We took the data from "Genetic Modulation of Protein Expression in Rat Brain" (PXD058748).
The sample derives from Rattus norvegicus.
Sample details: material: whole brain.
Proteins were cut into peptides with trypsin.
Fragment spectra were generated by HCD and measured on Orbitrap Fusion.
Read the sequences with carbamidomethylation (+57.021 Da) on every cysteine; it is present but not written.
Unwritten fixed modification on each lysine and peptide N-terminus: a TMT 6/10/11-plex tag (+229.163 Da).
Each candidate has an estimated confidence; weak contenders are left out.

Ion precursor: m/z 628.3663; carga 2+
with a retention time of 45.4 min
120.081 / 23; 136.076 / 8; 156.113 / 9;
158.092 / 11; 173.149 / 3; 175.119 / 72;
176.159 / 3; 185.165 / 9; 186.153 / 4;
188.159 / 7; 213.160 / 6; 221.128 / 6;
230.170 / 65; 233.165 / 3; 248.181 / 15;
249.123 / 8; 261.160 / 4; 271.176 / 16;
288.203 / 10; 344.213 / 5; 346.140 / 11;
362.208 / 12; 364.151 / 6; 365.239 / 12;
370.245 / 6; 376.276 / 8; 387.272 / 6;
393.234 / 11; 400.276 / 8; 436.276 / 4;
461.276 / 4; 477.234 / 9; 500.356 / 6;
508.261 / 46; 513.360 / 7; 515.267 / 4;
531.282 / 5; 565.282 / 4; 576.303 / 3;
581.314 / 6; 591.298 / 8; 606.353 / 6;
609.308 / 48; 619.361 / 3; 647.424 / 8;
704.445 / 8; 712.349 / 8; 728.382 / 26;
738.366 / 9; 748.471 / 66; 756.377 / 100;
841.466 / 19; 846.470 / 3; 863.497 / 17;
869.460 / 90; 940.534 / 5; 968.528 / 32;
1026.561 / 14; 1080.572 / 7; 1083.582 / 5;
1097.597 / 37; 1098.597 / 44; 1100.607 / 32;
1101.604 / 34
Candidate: YDTFLVIR (confidence 99%)
Modifications: only the fixed ones; Formula: C57[13C]4H95N12[15N]O15; Monoisotopic mass: 1254.7175 Da; Matched intensity: 74%; Cleavages seen: 7 of 7; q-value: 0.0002; Measured neutral mass: 1254.718 Da; Stretches of unproven order: none
Explained peaks: b4+ (756.377); b5+ (869.460); y1+ (175.119); y6+ (748.471); cleaved tag (230.170); b3+ (609.308); b2+ (508.261); b6+ (968.528); a4+ (728.382); imm(F) (120.081); a5+ (841.466); y7+ (863.497); y2-NH3+ (271.176); a1+ (365.239); int TFL (362.208); y1-NH3+ (158.092); int DTF-H2O (346.140); b1+ (393.234); y2+ (288.203); b4-H2O+ (738.366); int LV-CO (185.165); int DTFL (477.234); y5+ (647.424); imm(Y) (136.076); int TF (249.123); b3-H2O+ (591.298); y3+ (387.272); y4+ (500.356); int TF-CO (221.128); int LV (213.160); a3+ (581.314); y3-NH3+ (370.245); int DTF (364.151); a6+ (940.534); int TFLV (461.276); int FL (261.160); parent-H2O++ (619.361); int FL-CO (233.165); y7-NH3+ (846.470)